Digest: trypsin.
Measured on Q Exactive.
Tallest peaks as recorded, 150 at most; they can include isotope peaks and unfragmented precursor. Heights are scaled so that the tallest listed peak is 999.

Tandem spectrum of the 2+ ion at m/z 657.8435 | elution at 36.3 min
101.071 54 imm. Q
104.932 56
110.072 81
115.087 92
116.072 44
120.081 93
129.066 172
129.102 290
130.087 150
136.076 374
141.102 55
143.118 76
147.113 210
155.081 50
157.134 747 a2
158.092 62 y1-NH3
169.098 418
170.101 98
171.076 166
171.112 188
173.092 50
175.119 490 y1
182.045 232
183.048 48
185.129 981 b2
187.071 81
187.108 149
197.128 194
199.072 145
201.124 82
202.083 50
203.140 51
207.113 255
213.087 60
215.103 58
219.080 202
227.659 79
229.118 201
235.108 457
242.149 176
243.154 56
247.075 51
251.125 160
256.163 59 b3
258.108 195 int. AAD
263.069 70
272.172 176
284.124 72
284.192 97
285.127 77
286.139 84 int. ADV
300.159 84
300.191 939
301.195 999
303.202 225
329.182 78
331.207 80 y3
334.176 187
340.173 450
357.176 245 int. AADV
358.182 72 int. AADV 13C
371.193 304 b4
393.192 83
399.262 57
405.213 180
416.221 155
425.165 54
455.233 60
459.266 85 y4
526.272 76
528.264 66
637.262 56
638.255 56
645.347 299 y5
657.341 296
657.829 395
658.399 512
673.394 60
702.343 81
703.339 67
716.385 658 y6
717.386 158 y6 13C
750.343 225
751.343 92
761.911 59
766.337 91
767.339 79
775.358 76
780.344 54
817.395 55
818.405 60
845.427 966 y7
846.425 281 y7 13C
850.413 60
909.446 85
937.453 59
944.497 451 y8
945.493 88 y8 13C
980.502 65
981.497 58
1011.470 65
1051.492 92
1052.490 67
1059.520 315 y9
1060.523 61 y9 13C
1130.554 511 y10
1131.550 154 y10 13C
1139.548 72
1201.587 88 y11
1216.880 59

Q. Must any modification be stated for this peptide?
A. No, none.

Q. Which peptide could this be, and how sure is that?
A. {"LAADVEAWQGVR": "99%"}

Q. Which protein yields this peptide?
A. Lipoprotein (MXAN_0534, Q1DEX0), residues 379 to 390.